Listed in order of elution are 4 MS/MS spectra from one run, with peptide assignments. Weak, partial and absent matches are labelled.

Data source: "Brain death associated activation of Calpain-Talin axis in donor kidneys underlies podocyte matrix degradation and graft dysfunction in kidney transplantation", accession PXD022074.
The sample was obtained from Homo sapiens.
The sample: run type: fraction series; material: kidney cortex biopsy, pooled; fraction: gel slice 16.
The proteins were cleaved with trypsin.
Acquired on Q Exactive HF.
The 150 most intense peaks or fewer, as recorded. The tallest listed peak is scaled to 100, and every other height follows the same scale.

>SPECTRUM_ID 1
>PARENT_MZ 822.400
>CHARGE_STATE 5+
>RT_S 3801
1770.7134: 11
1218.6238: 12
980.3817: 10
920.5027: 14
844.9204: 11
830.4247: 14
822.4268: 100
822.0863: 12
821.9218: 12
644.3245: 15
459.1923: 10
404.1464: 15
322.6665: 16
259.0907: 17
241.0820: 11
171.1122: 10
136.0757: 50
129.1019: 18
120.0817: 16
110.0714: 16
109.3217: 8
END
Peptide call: EEYMLNN(deam)AVGSC(cam)QKPYVALIHGITM(ox)GGGVGLSVHGQFR isolated at M+1
Confidence: 20%
Also possible: EEYMLN(deam)NAVGSC(cam)QKPYVALIHGITM(ox)GGGVGLSVHGQFR isolated at M+1 (20%); EEYMLNNAVGSC(cam)QKPYVALIHGITM(ox)GGGVGLSVHGQFR isolated at M+2 (10%); EEYMLNNAVGSC(cam)Q(deam)KPYVALIHGITM(ox)GGGVGLSVHGQFR isolated at M+1 (5%)
Annotation (first sequence):
y5	644.3245
y5++	322.6665
y7	830.4247
y17++	844.9204
b2	259.0907
b2-H2O	241.0820
b3-H2O	404.1464
internal AV	171.1122
H immonium	110.0714
F immonium	120.0817
Y immonium	136.0757

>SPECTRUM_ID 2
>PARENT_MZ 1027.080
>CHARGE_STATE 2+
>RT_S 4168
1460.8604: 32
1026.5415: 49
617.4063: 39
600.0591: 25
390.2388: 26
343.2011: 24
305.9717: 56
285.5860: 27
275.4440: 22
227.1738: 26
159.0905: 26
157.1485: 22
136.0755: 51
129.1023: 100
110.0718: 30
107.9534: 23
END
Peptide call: ILYMAAETAKELTPFLLK isolated at M+1
Confidence: 60%
Annotation:
y5	617.4063
y13	1460.8604
b2	227.1738
b3	390.2388
y1-H2O	129.1023
Y immonium	136.0755

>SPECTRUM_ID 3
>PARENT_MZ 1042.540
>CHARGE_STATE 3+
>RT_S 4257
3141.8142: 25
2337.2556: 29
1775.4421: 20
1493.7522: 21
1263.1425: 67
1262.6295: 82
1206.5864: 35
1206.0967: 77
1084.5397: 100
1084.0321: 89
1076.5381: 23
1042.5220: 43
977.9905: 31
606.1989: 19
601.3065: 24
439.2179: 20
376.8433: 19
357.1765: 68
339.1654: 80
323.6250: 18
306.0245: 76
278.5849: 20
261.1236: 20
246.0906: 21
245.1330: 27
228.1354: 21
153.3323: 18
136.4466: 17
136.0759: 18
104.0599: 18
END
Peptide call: ELNMIIMLPDETTDLRTVEKELTYEK isolated at M+1
Confidence: 60%
Annotation:
y3	439.2179
y16++	977.9905
y18++	1084.0321
y20++	1206.0967
y21++	1262.6295
b3	357.1765
b5	601.3065
b3-H2O	339.1654
internal NM	246.0906
Y immonium	136.0759
y18++ isotope	1084.5397

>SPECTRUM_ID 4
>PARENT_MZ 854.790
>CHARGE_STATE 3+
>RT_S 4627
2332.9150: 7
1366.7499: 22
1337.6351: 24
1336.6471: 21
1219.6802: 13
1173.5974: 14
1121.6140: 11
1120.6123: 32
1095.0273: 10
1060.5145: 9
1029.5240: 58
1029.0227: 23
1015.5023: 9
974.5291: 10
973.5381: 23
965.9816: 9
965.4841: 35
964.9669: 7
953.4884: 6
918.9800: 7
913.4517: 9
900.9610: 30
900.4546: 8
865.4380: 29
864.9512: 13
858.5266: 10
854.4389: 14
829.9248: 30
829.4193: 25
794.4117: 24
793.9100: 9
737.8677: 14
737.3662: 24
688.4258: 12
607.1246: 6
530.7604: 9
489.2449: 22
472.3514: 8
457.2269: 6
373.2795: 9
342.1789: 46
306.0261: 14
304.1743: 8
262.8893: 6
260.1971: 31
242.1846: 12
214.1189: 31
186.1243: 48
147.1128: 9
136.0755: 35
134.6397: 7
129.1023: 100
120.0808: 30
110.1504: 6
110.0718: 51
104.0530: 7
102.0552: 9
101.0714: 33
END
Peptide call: RFPPATENFLYHLAAAEQMLKI isolated at M+2
Confidence: 99%
Annotation:
y2	260.1971
y3	373.2795
y9	974.5291
b2	304.1743
b8	913.4517
b8++	457.2269
b9	1060.5145
b9++	530.7604
b10	1173.5974
b11	1336.6471
b12++	737.3662
b13++	793.9100
b14++	829.4193
b15++	864.9512
b16++	900.4546
b17++	964.9669
b18++	1029.0227
y2-H2O	242.1846
internal AAA	214.1189
internal FPP	342.1789
Q immonium	101.0714
E immonium	102.0552
M immonium	104.0530
H immonium	110.0718
F immonium	120.0808
Y immonium	136.0755
b12++ isotope	737.8677
b13++ isotope	794.4117
b14++ isotope	829.9248
b16++ isotope	900.9610
b18++ isotope	1029.5240